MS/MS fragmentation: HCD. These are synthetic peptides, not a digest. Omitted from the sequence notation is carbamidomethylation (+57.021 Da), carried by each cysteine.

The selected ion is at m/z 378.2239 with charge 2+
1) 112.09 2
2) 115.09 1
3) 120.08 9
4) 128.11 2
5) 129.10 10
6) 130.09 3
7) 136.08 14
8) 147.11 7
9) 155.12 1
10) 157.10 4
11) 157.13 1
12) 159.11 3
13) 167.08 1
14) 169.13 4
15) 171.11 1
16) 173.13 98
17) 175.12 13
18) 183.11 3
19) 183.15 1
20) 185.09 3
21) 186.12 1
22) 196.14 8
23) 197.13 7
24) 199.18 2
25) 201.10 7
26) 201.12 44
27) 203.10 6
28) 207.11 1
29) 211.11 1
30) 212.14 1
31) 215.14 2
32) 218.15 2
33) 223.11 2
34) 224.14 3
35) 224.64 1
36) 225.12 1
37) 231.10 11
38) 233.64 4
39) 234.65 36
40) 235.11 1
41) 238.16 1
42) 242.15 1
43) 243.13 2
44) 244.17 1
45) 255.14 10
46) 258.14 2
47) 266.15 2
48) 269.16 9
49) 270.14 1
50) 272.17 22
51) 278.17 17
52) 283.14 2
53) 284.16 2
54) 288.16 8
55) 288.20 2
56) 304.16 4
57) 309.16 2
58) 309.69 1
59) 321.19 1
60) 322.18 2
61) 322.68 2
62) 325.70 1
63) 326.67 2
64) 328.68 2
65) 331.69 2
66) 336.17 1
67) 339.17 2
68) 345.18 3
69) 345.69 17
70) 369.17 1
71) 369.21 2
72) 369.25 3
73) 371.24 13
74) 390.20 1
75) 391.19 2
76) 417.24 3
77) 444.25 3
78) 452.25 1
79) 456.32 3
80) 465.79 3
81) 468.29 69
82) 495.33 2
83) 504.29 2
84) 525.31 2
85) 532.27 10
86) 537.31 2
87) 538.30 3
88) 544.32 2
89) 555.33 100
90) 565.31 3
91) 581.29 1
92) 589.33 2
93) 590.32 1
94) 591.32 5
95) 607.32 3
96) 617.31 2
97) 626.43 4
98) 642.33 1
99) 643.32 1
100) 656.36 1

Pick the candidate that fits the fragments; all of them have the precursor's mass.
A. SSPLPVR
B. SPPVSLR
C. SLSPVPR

The answer is C. Series b and y, matched ions: 2 for A, 3 for B and 9 for C.

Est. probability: 0.95
Ion assignments: {"175.12": "y1", "272.17": "y2", "371.24": "y3", "468.29": "y4", "234.65": "y4++", "555.33": "y5", "278.17": "y5++", "201.12": "b2", "288.16": "b3", "255.14": "y2-NH3", "537.31": "y5-H2O", "538.30": "y5-NH3", "269.16": "y5-H2O++", "325.70": "y6-H2O++", "183.11": "b2-H2O", "270.14": "b3-H2O", "173.13": "a2", "157.10": "internal SP-CO", "167.08": "internal SP-H2O", "169.13": "internal PV-CO", "185.09": "internal SP", "197.13": "internal PV", "266.15": "internal SPV-H2O", "284.16": "internal SPV", "112.09": "imm. R-NH3"}